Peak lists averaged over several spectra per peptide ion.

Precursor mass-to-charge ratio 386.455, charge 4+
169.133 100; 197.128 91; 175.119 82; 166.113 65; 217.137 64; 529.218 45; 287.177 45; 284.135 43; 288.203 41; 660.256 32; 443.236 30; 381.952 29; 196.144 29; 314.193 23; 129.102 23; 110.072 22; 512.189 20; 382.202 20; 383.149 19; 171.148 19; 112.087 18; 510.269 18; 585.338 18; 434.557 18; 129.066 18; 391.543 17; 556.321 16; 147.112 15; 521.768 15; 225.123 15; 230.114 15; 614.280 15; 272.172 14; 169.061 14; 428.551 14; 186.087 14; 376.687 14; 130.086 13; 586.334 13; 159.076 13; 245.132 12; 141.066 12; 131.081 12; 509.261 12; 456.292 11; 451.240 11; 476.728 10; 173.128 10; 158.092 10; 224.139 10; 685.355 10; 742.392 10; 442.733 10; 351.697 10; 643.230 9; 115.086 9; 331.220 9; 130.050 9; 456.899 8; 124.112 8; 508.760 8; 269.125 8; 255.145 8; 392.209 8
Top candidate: QLERENAELERR
Probability correct: 0.99
Modifications: none
Formula: C62H107N23O23
Theoretical neutral mass: 1541.7910 Da
Share of listed intensity explained: 35%
Order not shown by the fragments: Q1-L2, E5-A7, L9-E10
Annotated peaks: 175.119 -> y1; 166.113 -> y2(2+); 287.177 -> y4(2+); 443.236 -> y3-NH3; 381.952 -> prec-H2O(4+); 314.193 -> y2-NH3; 382.202 -> prec-NH3(4+); 112.087 -> imm(R-NH3); 510.269 -> b4-NH3; 434.557 -> y10(3+); 391.543 -> y9(3+); 556.321 -> y4-NH3; 225.123 -> b2-NH3; 376.687 -> b6-H2O(2+); 476.728 -> b8-H2O(2+); 158.092 -> y1-NH3; 224.139 -> b2-H2O; 351.697 -> y5(2+); 331.220 -> y2; 456.899 -> b11(3+); 508.760 -> y8(2+); 255.145 -> b4-H2O(2+)

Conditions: Source organism: Escherichia coli. The method of fragmentation was HCD.